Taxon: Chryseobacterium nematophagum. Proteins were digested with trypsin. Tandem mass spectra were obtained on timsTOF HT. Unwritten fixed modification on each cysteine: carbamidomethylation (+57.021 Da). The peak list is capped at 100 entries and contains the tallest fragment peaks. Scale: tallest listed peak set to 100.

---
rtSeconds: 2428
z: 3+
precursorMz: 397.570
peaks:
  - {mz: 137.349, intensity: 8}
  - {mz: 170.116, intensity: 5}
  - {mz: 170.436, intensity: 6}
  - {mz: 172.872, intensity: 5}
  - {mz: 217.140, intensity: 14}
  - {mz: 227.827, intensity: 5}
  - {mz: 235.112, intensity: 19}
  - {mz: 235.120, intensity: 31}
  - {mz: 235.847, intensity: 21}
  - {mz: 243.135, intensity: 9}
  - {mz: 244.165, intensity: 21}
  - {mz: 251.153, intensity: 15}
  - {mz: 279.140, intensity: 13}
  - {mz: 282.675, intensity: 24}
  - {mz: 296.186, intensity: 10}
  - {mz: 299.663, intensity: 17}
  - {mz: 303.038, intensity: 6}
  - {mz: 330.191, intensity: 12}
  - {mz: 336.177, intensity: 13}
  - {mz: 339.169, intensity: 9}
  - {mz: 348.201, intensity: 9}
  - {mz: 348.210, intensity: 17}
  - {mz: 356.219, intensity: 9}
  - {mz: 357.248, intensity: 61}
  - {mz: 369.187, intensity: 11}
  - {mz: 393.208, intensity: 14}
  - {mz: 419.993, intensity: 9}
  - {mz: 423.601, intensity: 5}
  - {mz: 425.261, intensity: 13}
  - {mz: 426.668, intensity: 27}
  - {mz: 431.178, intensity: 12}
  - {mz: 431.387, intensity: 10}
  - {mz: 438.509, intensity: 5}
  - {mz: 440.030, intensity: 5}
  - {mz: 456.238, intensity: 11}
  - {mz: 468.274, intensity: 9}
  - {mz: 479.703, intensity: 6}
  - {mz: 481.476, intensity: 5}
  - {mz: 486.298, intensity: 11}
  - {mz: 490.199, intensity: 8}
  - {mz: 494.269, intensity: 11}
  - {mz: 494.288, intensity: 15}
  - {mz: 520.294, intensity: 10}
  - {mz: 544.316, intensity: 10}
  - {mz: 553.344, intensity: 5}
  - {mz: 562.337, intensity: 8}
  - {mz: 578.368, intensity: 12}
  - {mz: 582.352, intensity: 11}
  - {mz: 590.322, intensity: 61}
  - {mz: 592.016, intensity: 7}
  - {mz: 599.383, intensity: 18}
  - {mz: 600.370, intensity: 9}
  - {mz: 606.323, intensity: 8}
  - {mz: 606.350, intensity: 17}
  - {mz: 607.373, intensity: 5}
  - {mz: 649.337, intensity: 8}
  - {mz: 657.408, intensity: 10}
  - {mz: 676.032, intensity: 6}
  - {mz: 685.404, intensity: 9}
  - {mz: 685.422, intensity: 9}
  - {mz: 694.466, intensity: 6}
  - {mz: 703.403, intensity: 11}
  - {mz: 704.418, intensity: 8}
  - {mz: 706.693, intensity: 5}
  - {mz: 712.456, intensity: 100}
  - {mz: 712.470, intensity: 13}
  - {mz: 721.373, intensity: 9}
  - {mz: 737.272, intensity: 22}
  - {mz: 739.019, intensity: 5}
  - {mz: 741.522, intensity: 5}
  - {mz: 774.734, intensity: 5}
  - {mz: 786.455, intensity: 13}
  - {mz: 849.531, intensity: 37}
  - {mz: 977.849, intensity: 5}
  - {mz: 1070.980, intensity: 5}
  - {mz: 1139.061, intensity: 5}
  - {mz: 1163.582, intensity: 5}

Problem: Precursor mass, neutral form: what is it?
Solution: Neutral mass: 1189.688 Da; formula: (m/z − 1.00728) × 3.

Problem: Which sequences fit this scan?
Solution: MIPHIIELPK [very strong, 99%]

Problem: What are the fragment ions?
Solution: y2+ +PK = 244.17, y3+ +L = 357.25, y4+ +E = 486.30, y5+ +I = 599.38, y6+ +I = 712.46, y7+ +H = 849.53, y7++ = 425.26, y4-H2O+ = 468.27, y5-NH3+ = 582.35, a2+ = 217.14, IPH internal = 348.20, IIE internal = 356.22